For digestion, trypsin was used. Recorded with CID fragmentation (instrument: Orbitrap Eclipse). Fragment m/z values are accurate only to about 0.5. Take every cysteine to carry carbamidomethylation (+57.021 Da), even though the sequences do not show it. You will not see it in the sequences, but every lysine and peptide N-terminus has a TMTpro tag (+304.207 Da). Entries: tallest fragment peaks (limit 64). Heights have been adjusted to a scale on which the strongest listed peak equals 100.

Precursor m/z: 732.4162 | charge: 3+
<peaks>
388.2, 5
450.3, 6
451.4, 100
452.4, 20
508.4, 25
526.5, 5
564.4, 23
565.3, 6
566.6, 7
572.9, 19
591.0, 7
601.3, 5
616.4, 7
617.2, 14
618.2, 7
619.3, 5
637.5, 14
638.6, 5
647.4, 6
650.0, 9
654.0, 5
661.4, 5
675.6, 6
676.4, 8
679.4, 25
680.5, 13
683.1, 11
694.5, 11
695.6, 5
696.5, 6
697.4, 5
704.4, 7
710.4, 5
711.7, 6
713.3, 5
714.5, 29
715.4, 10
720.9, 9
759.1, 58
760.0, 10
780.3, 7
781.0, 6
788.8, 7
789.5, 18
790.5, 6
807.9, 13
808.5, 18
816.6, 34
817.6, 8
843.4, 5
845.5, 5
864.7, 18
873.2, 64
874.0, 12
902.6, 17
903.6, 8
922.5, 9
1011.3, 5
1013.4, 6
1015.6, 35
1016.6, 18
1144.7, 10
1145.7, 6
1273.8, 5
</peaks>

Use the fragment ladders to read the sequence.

Taking the precursor at m/z 732.4162 with its charge of 3+, we get a neutral mass of 2194.227 Da.

We read the y series from the C-terminus, starting from water plus a proton (19.018):
y1 451.4: +432.4 = K(+304.21)
y2 564.4: +113.0 = L/I
y3 679.4: +115.0 = D
y4 808.5: +129.1 = E
y5 922.5: +114.0 = N
Taking the last y ion from MH+ leaves 1272.7 = residues left unassigned

b fragments, read from the N-terminus, starting with one proton (1.007):
b 676.4: +675.4 = residues left unassigned
b 789.5: +113.1 = L/I
b 902.6: +113.1 = L/I
b 1015.6: +113.0 = L/I
b 1144.7: +129.1 = E
b 1273.8: +129.1 = E

Reading, N- to C-terminus: <gap 675.4>LLLEENEDLK (unresolved stretches are given as masses). L = Leu or Ile.

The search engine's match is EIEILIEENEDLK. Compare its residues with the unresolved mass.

The gap of 675.4 is (tmtpro)-EIE, calculated 675.376.
The whole peptide comes to 2194.223 Da, against 2194.227 measured.

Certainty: 0.99
Peak assignments: y1 = 451.4, y1 iso1 = 452.4, b6++ = 508.4, y6++ = 526.5, y2 = 564.4, y2 iso1 = 565.3, b7++ = 572.9, y7++ = 591.0, b8++ = 637.5, y8++ = 647.4, y3-H2O = 661.4, b3 = 676.4, y3 = 679.4, y3 iso1 = 680.5, b9++ = 694.5, b10++ = 759.1, b4 = 789.5, y4 = 808.5, b11++ = 816.6, b12++ = 873.2, b5 = 902.6, b5 iso1 = 903.6, y5 = 922.5, b6 = 1015.6, b6 iso1 = 1016.6, b7 = 1144.7, b7 iso1 = 1145.7, b8 = 1273.8